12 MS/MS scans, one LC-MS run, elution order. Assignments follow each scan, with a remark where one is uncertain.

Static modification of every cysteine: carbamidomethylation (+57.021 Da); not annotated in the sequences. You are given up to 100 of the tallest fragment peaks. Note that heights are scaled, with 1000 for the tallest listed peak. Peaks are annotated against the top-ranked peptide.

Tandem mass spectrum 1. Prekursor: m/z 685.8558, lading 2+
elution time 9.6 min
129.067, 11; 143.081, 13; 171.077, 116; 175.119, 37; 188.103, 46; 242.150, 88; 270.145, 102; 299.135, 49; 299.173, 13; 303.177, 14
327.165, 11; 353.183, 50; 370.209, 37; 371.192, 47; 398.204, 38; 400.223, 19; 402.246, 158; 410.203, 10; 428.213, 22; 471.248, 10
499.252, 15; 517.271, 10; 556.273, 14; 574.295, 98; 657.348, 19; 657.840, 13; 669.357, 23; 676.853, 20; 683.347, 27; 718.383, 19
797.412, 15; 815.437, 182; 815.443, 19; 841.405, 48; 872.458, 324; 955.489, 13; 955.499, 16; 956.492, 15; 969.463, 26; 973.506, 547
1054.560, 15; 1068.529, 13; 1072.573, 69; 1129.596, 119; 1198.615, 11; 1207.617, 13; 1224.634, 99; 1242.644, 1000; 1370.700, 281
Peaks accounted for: 175.119: y1 | 303.177: y3 | 402.246: y4 | 517.271: y5 | 574.295: y6 | 815.437: y8 | 872.458: y9 | 973.506: y10 | 1072.573: y11 | 1129.596: y12 | 1242.644: y13 | 657.348: y14^2 | 129.067: b2 | 299.135: b4 | 398.204: b5 | 499.252: b6 | 556.273: b7 | 797.412: b9 | 969.463: b11 | 1068.529: b12 | 955.499: y10-H2O | 1054.560: y11-H2O | 1224.634: y13-H2O | 370.209: a5 | 676.853: prec-H2O^2 | 1370.700: prec | 143.081: int(P[+15.9949]G-CO) | 171.077: int(P[+15.9949]G) | 242.150: int(P[+15.9949]K) | 270.145: int(P[+15.9949]GV) | 299.173: int(GP[+15.9949]K) | 371.192: int(P[+15.9949]GVT) | 428.213: int(P[+15.9949]GVTG)
Candidate peptides:
* GAP[+15.9949]GVTGP[+15.9949]KGDVGAR	more likely than not, 75%

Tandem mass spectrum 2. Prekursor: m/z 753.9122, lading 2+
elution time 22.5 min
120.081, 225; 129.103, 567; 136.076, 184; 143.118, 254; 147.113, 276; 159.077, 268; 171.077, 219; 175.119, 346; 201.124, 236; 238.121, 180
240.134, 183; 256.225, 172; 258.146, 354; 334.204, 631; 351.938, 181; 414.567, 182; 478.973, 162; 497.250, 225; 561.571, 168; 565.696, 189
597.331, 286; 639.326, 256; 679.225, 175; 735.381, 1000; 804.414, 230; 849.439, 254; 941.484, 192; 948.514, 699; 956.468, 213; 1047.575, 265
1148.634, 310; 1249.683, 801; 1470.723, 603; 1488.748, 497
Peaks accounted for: 147.113: y1 | 948.514: y8 | 1148.634: y10 | 1249.683: y11 | 159.077: b2 | 258.146: b3 | 129.103: y1-H2O | 240.134: b3-H2O | 136.076: Y immonium
Candidate peptides:
* SAVTTVVNPK[+14.0157]YEGK	more likely than not, 65%
* SAVTTVVNPKYE[+14.0157]GK	less likely, 15%

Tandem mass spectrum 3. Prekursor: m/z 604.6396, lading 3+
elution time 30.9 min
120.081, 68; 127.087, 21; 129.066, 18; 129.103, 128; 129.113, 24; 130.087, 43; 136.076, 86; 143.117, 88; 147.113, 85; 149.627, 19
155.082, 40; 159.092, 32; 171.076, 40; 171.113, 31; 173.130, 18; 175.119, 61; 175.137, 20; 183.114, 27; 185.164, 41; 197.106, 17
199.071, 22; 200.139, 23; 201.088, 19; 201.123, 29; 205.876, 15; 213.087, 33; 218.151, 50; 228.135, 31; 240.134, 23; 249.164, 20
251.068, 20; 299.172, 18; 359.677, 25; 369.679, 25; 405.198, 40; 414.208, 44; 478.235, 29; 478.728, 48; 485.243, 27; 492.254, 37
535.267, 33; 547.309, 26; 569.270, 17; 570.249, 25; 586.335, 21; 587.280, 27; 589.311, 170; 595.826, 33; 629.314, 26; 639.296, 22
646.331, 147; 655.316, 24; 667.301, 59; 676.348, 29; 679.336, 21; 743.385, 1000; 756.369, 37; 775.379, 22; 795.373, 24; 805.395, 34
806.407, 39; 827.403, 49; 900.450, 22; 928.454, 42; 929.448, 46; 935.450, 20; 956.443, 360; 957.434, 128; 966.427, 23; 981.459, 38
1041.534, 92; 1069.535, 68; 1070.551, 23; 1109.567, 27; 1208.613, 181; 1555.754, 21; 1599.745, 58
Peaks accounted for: 175.119: y1 | 492.254: y4 | 589.311: y5 | 646.331: y6 | 743.385: y7 | 485.243: b5 | 655.316: b7 | 756.369: b8 | 827.403: b9 | 414.208: b9^2 | 956.443: b10 | 478.728: b10^2 | 1069.535: b11 | 535.267: b11^2 | 197.106: b2-NH3 | 369.679: b8-H2O^2 | 405.198: b9-H2O^2 | 928.454: a10 | 1041.534: a11 | 127.087: int(PG-CO) | 155.082: int(PG) | 171.076: int(P[+15.9949]G) | 201.088: int(AE) | 569.270: int(PGPP[+15.9949]GF) | 120.081: F immonium | 129.113: R immonium
Candidate peptides:
* GRP[+15.9949]GTP[+15.9949]GTAEIPGPP[+15.9949]GFR	more likely than not, 70%

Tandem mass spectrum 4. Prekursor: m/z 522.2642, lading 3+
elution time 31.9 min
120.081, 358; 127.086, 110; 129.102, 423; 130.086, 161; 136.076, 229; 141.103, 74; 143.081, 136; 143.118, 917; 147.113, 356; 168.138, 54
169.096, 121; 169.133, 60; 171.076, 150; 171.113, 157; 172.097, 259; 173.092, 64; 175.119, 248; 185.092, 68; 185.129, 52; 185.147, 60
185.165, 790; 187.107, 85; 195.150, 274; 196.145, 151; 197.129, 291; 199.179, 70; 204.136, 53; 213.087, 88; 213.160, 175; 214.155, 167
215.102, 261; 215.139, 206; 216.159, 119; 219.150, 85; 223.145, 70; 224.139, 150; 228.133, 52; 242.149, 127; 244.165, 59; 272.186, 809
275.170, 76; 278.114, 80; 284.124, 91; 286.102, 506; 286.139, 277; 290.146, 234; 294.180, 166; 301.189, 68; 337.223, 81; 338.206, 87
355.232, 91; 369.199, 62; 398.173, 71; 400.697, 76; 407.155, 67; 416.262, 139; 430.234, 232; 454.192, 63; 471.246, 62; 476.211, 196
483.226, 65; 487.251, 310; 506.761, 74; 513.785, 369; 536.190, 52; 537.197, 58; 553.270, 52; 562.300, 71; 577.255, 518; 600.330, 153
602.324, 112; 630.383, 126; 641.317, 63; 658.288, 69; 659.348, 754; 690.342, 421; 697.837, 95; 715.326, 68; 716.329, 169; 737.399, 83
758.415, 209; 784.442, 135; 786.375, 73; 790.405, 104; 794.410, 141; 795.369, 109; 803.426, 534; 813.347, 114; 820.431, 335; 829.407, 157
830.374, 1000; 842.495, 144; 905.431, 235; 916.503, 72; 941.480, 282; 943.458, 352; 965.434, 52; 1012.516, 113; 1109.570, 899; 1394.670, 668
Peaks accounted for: 147.113: y1 | 204.136: y2 | 430.234: y4 | 487.251: y5 | 600.330: y6 | 737.399: y7 | 369.199: y7^2 | 794.410: y8 | 941.480: y9 | 471.246: y9^2 | 1012.516: y10 | 506.761: y10^2 | 1109.570: y11 | 641.317: y13^2 | 1394.670: y14 | 697.837: y14^2 | 171.113: b2 | 553.270: b6 | 965.434: b10 | 483.226: b10^2 | 129.102: y1-H2O | 130.086: y1-NH3 | 187.107: y2-NH3 | 143.118: a2 | 284.124: int(DPA) | 286.102: int(P[+15.9949]GD) | 454.192: int(P[+15.9949]GDPA) | 120.081: F immonium
Candidate peptides:
* GIP[+15.9949]GDPAFGHLGP[+15.9949]P[+15.9949]GK	more likely than not, 75%

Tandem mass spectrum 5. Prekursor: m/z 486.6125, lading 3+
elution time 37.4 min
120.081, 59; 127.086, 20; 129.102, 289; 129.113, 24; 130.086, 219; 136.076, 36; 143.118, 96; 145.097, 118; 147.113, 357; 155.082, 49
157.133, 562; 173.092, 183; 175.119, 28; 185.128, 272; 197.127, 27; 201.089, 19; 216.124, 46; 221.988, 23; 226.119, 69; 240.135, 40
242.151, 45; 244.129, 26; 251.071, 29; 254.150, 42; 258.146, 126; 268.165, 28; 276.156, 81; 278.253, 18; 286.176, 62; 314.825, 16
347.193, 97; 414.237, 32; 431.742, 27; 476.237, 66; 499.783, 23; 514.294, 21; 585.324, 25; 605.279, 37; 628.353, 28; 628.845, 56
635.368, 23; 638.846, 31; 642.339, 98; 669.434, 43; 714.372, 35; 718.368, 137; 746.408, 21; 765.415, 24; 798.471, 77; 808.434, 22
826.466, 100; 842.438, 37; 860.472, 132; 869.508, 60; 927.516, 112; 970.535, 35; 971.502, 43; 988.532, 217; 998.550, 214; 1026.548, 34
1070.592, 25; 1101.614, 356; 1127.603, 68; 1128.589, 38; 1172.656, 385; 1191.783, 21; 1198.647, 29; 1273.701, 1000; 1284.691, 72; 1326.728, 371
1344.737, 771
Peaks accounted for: 147.113: y1 | 276.156: y2 | 347.193: y3 | 476.237: y4 | 605.279: y5 | 718.368: y6 | 860.472: y7 | 988.532: y8 | 1101.614: y9 | 1172.656: y10 | 1273.701: y11 | 1344.737: y12 | 185.128: b2 | 286.176: b3 | 129.102: y1-H2O | 130.086: y1-NH3 | 258.146: y2-H2O | 971.502: y8-NH3 | 628.353: y11-H2O^2 | 628.845: y11-NH3^2 | 1326.728: y12-H2O | 268.165: b3-H2O | 157.133: a2 | 145.097: int(AT-CO) | 155.082: int(AT-H2O) | 173.092: int(AT) | 201.089: int(EA) | 226.119: int(ATA-H2O) | 242.151: int(LQ) | 244.129: int(ATA) | 414.237: int(TALQ)
Candidate peptides:
* LATALQK[+14.0157]LEEAEK	highly likely, 90%

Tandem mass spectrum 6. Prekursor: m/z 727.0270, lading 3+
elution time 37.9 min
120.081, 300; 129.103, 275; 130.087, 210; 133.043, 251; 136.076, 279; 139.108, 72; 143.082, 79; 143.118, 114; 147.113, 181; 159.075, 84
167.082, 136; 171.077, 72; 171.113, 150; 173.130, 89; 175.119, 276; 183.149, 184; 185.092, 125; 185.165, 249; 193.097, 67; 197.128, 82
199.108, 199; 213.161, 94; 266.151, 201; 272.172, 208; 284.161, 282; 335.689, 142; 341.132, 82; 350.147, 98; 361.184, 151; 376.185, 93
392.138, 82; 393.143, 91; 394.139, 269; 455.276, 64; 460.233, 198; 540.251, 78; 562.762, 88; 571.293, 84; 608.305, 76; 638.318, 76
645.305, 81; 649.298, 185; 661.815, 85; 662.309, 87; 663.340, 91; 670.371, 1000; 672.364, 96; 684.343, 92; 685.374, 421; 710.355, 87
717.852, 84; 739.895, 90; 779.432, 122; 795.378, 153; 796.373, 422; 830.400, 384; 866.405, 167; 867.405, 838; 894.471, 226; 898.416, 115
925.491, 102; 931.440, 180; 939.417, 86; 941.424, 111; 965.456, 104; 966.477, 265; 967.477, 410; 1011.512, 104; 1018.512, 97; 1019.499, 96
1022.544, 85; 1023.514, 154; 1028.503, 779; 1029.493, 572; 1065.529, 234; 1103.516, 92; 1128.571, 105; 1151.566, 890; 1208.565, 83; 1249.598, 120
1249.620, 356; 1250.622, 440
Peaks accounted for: 175.119: y1 | 272.172: y2 | 460.233: y4 | 670.371: y6 | 335.689: y6^2 | 830.400: y7 | 1028.503: y9 | 213.161: b2 | 894.471: b8 | 1151.566: b10 | 185.165: a2 | 133.043: C(cam) immonium
Candidate peptides:
* LVLHSQTDQEPTCPLGMPR	almost certain, 99%

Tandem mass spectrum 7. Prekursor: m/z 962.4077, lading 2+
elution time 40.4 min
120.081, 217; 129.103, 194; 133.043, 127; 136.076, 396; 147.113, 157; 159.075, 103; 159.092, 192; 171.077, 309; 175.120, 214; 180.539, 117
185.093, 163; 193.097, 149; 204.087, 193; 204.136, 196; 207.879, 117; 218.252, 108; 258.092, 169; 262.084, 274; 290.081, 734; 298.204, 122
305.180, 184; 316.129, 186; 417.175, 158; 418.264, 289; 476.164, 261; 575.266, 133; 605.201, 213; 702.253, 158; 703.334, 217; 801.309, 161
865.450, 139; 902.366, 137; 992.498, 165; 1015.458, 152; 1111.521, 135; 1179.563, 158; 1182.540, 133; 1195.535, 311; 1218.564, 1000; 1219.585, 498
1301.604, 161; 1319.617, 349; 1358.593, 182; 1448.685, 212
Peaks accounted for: 147.113: y1 | 204.136: y2 | 305.180: y3 | 418.264: y4 | 1218.564: y11 | 1319.617: y12 | 1448.685: y13 | 290.081: b2 | 476.164: b3 | 605.201: b4 | 129.103: y1-H2O | 1301.604: y12-H2O | 133.043: a1 | 262.084: a2 | 159.075: int(TG) | 316.129: int(EW) | 417.175: int(WET) | 159.092: W immonium
Candidate peptides:
* CEWETPEGCEQ[+0.9840]VLTGK	highly likely, 90%

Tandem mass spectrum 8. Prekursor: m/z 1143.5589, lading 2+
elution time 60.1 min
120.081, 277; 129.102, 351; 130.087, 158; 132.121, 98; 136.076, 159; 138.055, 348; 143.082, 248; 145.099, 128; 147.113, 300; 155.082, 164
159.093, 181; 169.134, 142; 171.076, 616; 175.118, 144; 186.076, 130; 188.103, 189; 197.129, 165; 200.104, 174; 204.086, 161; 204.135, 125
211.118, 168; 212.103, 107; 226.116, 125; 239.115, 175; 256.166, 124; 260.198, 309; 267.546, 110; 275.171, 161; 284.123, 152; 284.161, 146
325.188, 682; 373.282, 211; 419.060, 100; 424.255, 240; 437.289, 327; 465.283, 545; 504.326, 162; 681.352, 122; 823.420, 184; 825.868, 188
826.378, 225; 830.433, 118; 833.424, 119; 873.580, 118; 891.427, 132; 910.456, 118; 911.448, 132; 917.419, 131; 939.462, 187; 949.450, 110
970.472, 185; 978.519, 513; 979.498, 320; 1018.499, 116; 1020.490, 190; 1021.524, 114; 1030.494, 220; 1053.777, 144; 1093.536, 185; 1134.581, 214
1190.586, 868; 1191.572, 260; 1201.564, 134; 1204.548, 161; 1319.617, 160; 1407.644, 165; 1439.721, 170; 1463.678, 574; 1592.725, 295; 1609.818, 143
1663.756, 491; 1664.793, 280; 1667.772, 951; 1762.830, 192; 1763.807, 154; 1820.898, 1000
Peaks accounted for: 147.113: y1 | 204.135: y2 | 978.519: y9 | 1093.536: y10 | 1190.586: y11 | 1319.617: y12 | 1463.678: y14 | 1592.725: y15 | 1663.756: y16 | 1762.830: y17 | 200.104: b2 | 823.420: b8 | 129.102: y1-H2O | 130.087: y1-NH3 | 325.188: int(QPV) | 424.255: int(PVQV) | 120.081: F immonium | 159.093: W immonium
Candidate peptides:
* AQPVQVAEGSEPDGFWE[+14.0157]ALGGK	about even, 40%

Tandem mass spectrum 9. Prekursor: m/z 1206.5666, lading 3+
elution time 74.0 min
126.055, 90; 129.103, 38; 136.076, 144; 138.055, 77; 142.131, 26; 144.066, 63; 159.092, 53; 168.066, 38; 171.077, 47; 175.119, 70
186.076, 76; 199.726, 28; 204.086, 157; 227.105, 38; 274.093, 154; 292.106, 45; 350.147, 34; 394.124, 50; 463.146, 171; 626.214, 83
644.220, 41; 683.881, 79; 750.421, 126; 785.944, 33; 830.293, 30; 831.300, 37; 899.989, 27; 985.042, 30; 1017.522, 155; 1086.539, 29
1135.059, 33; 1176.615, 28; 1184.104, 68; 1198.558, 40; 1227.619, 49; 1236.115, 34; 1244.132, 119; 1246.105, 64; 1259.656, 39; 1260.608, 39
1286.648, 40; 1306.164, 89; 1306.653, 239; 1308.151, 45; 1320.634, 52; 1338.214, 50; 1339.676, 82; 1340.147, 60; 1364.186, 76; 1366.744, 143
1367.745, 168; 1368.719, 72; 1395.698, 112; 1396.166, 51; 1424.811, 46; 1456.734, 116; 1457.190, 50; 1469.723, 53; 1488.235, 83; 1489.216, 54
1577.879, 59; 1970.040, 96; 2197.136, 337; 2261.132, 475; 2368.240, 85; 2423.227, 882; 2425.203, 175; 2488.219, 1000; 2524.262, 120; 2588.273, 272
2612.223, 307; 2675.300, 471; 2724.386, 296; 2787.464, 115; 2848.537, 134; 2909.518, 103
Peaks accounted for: 175.119: y1 | 750.421: y13^2 | 785.944: y14^2 | 2261.132: y20 | 2588.273: y23 | 2675.300: y24 | 394.124: b3 | 644.220: b5 | 830.293: b6 | 2197.136: y20-CH4SO | 2423.227: y22-CH4SO | 2524.262: y23-CH4SO | 2724.386: y25-CH4SO | 463.146: b4-H2O | 626.214: b5-H2O | 136.076: Y immonium | 159.092: W immonium
Candidate peptides:
* N[+0.9840]DYSYWLSTPEPMPM[+15.9949]SMAPITGENIRPFISR	less likely, 25%
* N[+0.9840]DYSYWLSTPEPMPMSM[+15.9949]APITGENIRPFISR	less likely, 25%
* N[+0.9840]DYSYWLSTPEPM[+15.9949]PMSMAPITGENIRPFISR	less likely, 15%
* N[+0.9840]DYSYWLSTPEP[+15.9949]MPMSMAPITGENIRPFISR	less likely, 10%

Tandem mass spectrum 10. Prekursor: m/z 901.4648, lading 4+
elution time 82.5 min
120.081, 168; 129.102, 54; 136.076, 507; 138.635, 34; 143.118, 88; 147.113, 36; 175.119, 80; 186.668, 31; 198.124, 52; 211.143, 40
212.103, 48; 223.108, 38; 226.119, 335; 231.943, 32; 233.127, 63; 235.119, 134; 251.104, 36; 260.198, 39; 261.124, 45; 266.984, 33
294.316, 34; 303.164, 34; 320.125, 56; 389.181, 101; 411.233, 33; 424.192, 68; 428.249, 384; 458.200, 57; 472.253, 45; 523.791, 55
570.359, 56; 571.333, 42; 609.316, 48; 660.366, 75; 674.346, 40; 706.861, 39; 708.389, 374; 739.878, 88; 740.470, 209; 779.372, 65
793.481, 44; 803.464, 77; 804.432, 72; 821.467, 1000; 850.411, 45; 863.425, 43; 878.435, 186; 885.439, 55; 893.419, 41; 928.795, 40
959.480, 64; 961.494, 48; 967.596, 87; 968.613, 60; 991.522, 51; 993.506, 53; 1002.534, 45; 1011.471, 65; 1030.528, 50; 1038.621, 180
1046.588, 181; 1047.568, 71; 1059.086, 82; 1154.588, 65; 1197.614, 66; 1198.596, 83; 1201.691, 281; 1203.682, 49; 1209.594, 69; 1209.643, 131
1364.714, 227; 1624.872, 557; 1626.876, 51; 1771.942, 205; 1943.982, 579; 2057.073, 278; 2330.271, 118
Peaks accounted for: 147.113: y1 | 428.249: y4 | 570.359: y5 | 740.470: y7 | 967.596: y9 | 1038.621: y10 | 1201.691: y11 | 1624.872: y14 | 1771.942: y15 | 1943.982: y17 | 2057.073: y18 | 1197.614: y21^2 | 235.119: b2 | 609.316: b6 | 708.389: b7 | 821.467: b8 | 411.233: b8^2 | 1046.588: b10 | 523.791: b10^2 | 1209.643: b11 | 129.102: y1-H2O | 804.432: y14-NH3^2 | 803.464: b8-H2O | 198.124: int(PQ-CO) | 211.143: int(LP) | 212.103: int(PGG) | 223.108: int(YS-CO) | 226.119: int(PQ) | 233.127: int(PY-CO) | 251.104: int(YS) | 261.124: int(PY) | 320.125: int(GDF) | 389.181: int(PQY) | 472.253: int(PGGLF) | 120.081: F immonium | 136.076: Y immonium
Candidate peptides:
* HPGGLFVLPQYSSYLGDFPYYYANLGLK[+14.0157]PPSK	highly likely, 90%

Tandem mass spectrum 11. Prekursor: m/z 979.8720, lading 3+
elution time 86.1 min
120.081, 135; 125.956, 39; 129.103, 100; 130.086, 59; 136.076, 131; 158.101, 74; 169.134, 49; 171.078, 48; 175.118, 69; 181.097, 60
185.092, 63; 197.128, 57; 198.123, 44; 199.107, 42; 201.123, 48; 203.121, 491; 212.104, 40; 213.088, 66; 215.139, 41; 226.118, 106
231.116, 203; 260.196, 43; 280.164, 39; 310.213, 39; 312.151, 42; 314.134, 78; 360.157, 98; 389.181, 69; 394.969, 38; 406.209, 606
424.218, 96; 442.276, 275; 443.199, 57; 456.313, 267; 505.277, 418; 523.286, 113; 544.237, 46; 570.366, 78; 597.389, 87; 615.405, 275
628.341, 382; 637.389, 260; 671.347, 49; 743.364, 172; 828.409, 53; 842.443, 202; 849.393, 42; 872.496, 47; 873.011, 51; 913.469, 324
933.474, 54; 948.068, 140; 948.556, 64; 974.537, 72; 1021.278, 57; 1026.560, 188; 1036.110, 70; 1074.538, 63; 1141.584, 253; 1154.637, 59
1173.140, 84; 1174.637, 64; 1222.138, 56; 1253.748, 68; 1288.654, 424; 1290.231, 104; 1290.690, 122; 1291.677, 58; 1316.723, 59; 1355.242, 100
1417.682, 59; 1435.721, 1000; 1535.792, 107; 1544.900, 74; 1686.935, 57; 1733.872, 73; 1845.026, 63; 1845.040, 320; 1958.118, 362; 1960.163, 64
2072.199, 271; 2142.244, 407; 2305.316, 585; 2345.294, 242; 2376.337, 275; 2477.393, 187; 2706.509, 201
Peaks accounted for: 260.196: y2 | 456.313: y4 | 570.366: y5 | 1174.637: y10 | 872.496: y15^2 | 1845.040: y16 | 1958.118: y17 | 1036.110: y18^2 | 2142.244: y19 | 2305.316: y20 | 2376.337: y21 | 2477.393: y22 | 231.116: b2 | 360.157: b3 | 129.103: y1-H2O | 130.086: y1-NH3 | 443.199: b4-H2O | 544.237: b5-H2O | 849.393: b8-H2O | 203.121: a2 | 310.213: int(PVI) | 136.076: Y immonium
Candidate peptides:
* MVETTAYALLTSLNLK[+14.0157]DINYVNPVIK	more likely than not, 80%

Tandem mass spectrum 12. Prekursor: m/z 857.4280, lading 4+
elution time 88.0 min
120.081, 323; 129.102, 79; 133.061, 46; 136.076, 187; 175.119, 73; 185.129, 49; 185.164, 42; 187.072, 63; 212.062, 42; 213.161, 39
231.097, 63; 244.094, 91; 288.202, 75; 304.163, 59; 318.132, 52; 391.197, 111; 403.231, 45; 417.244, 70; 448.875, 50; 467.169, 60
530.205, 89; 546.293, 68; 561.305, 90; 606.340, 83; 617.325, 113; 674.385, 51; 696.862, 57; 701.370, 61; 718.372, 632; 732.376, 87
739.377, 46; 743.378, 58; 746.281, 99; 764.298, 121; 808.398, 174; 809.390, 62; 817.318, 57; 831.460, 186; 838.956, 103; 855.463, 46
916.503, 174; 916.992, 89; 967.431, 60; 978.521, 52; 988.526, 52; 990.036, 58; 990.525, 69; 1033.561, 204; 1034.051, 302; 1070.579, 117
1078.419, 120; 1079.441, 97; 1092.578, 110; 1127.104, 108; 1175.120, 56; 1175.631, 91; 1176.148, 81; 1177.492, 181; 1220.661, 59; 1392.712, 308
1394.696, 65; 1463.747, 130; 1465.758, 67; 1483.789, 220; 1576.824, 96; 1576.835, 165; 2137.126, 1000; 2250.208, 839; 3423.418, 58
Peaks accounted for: 175.119: y1 | 288.202: y2 | 417.244: y3 | 546.293: y4 | 617.325: y5 | 718.372: y6 | 831.460: y7 | 978.521: y8 | 1092.578: y9 | 1220.661: y10 | 1392.712: y12 | 696.862: y12^2 | 1463.747: y13 | 732.376: y13^2 | 1576.835: y14 | 916.503: y16^2 | 990.036: y17^2 | 1033.561: y18^2 | 2137.126: y19 | 2250.208: y20 | 231.097: b2 | 764.298: b7 | 1078.419: b10 | 1177.492: b11 | 530.205: b5-H2O | 746.281: b7-H2O | 817.318: b8-H2O | 185.129: int(IA) | 185.164: int(VI-CO) | 187.072: int(AD) | 213.161: int(VI) | 244.094: int(DQ) | 304.163: int(FK[+27.9949]) | 318.132: int(TTD) | 391.197: int(SFK[+27.9949]) | 403.231: int(FK[+27.9949]V) | 120.081: F immonium
Candidate peptides:
* ETTDTDTADQVIASFK[+27.9949]VLAGDKNFITAEELR	highly likely, 90%

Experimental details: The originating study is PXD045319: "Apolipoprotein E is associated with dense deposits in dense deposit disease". Sample: Homo sapiens. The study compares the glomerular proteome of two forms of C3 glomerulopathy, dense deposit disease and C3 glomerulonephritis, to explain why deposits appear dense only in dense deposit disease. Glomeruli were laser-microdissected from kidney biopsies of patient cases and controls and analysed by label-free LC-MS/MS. Sample conditions: material: laser-microdissected glomeruli (FFPE kidney biopsy). The sample was digested using trypsin.